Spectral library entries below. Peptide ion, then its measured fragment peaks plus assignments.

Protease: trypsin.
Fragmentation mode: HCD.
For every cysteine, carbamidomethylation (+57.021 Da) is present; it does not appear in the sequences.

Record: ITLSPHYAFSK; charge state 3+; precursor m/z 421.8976
136.076 100 Y immonium
139.729 6
141.102 10
142.123 12
143.118 48
147.113 51 y1
155.119 8
157.134 9
159.078 8
159.093 20
166.061 7
171.113 41
171.150 6
173.093 6
173.129 90
175.120 19
185.093 6
185.165 11
187.144 52 a2
197.129 11 b2-H2O
199.181 9
200.139 7
201.123 20
207.112 6
215.140 30 b2
223.110 6
225.101 6
228.133 7
234.146 10 y2
235.119 9
249.161 20
254.151 12
255.146 15
260.196 6
261.162 6
272.167 18
310.113 7
335.195 6
363.220 17
376.691 25 y6++
384.155 7
385.726 8
403.826 7
412.759 6
425.218 23 y7++
468.734 15 y8++
472.291 76
571.358 32
601.296 10
615.318 18 y5
643.344 11
672.406 72
725.434 8
731.394 6
739.057 6
743.448 27
744.440 14
752.370 14 y6
787.377 16
849.426 17 y7
936.454 11 y8
987.497 7
988.519 8
1191.903 8
ID confidence: very strong

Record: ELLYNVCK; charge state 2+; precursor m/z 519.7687
110.072 61
120.081 96
129.103 52 y1-H2O
130.068 8
130.087 24 y1-NH3
133.043 8 C(cam) immonium
136.076 95 Y immonium
143.118 7
147.113 48 y1
158.093 13
159.093 11
159.113 9
173.129 8
175.090 14
175.119 16
186.089 11
186.124 9
197.129 33
199.181 10
200.140 8
201.125 8
203.086 7
204.136 11
215.140 100 a2
219.149 40
223.109 7
223.155 16
225.124 12 b2-H2O
230.114 11
243.135 30 b2
246.182 9
247.146 9
249.159 22
251.150 7
253.093 24
260.198 8
272.173 12
277.156 8
278.115 22
289.133 9 y2-H2O
290.119 7 y2-NH3
307.145 69 y2
310.161 18
338.212 7 b3-H2O
374.151 7 int. NVC
377.181 8 int. YNV
386.216 13
391.198 16 int. LYN
406.212 29 y3
427.242 8
448.278 15
503.228 14 y4-NH3
559.312 15
659.353 9
681.354 9
683.319 85 y5
704.350 14
740.393 19
789.471 10
791.381 65
796.404 47 y6
842.488 7
853.469 13
938.440 14
ID confidence: very strong

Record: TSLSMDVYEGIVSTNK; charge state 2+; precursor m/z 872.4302
161.092 29 a2
171.077 17 b2-H2O
173.128 14 int. SL-CO
181.098 5
187.109 5 int. VS
189.087 46 b2
191.086 7 int. SM-CO
201.124 22 int. SL
219.080 6 int. SM
244.129 7 y2-NH3
247.075 6 int. MD
248.161 6
249.160 21
261.157 19 y2
270.146 10 int. SLS-H2O
277.156 13
284.161 54 b3-H2O
288.156 7 int. SLS
300.155 5 int. EGI
302.172 9 b3
334.107 19 int. SMD
340.188 7
350.135 11 int. YEG
353.181 5
362.204 23 y3
371.137 8
371.193 32 b4-H2O
385.171 5
389.206 23 b4
405.181 5
431.227 6 y4-H2O
433.174 8 int. SMDV
435.224 5
444.249 5
447.193 15 int. LSMD
449.237 75 y4
463.221 5 int. YEGI
502.237 5 b5-H2O
516.211 6
518.268 5
534.217 5
548.306 49 y5
562.288 8
564.230 8
617.259 9 b6-H2O
635.273 12 b6
661.384 8 y6
677.313 8
698.326 5
716.335 7 b7-H2O
718.412 52 y7
816.486 12
829.429 5
847.453 41 y8
895.387 5
993.493 5 y9-NH3
1010.518 100 y9
1109.584 28 y10
1112.563 5
1224.614 56 y11
1355.660 30 y12
1425.668 7 y13-NH3
1442.695 49 y13
1555.757 5 y14
ID confidence: very strong

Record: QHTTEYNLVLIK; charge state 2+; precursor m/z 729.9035
175.071 13
183.113 25
199.181 16
200.140 29 int. NL-CO
201.125 18
211.109 19
215.102 16
220.120 16
221.104 38
228.105 17
228.134 100 int. NL
248.115 49 b2-H2O
249.098 83 b2-NH3
250.119 20
258.147 12
260.198 53 y2
265.118 15
266.125 27 b2
267.115 16
341.219 11
346.177 18
350.149 24 b3-NH3
373.283 39 y3
391.199 26 int. YNL
392.195 16
409.247 13
428.685 11 b7-H2O++
429.213 22
429.845 12
430.229 13
433.186 14
446.250 12
472.349 19 y4
485.226 15 b8-H2O++
534.766 12 b9-H2O++
538.283 15
576.263 17
665.878 15 y11++
691.296 17
711.880 13
712.391 27
720.891 33 parent-H2O++
821.441 67
856.371 14 b7-H2O
857.354 13 b7-NH3
862.547 19 y7
874.446 17
936.470 27
969.443 17 b8-H2O
970.434 35 b8-NH3
987.510 34
1022.429 15
1051.495 18
1067.504 21
1068.517 41 b9-H2O
1069.488 23 b9-NH3
1092.632 15 y9
1093.649 14
1109.460 25
1181.594 19 b10-H2O
1182.578 14 b10-NH3
1193.681 37 y10
1230.585 17
1231.558 15
ID confidence: very strong